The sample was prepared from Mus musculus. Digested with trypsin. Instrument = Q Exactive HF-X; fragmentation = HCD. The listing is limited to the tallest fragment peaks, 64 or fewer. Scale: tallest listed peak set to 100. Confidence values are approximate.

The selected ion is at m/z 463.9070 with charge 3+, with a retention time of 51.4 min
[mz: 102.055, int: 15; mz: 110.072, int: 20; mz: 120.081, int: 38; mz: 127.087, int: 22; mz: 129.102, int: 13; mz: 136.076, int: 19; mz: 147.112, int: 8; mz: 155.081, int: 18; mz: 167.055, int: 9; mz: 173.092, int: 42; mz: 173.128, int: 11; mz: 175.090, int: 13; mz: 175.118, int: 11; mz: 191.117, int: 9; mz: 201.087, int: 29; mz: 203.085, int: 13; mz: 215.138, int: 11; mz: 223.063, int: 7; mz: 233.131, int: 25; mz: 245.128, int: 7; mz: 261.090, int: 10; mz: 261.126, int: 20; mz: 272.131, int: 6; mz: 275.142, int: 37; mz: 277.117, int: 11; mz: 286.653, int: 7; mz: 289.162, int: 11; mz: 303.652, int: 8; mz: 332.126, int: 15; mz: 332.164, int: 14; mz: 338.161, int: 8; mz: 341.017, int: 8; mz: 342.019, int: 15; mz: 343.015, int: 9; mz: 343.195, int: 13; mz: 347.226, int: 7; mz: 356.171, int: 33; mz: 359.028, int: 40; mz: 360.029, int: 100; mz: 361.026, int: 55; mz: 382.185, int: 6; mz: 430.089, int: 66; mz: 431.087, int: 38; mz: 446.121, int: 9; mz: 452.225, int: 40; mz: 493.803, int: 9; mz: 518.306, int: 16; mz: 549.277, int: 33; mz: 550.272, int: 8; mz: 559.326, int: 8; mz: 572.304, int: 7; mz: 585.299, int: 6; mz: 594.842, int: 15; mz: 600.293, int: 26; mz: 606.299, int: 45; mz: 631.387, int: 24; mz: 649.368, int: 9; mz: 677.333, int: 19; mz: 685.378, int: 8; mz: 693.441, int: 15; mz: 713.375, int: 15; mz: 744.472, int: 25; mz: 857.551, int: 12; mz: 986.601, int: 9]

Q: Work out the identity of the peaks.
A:
* 110.072 = imm(H)
* 120.081 = imm(F)
* 136.076 = imm(Y)
* 175.118 = y1
* 191.117 = a2
* 275.142 = y4^2
* 289.162 = y2
* 303.652 = y5^2
* 338.161 = b3-H2O
* 356.171 = b3
* 382.185 = internal-FHP
* 452.225 = y3
* 549.277 = y4
* 600.293 = b5
* 606.299 = y5
* 677.333 = y6
* 685.378 = a6
* 713.375 = b6

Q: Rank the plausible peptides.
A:
  AFHPFIAGPYNR: near certain
Likely interfering peptide: AEAMEILLSRQK, 3+, precursor 463.59. Ions: y1 147.112, b2 201.087, y4 518.306, y5 631.387, y6 744.472, y7 857.551, y8 986.601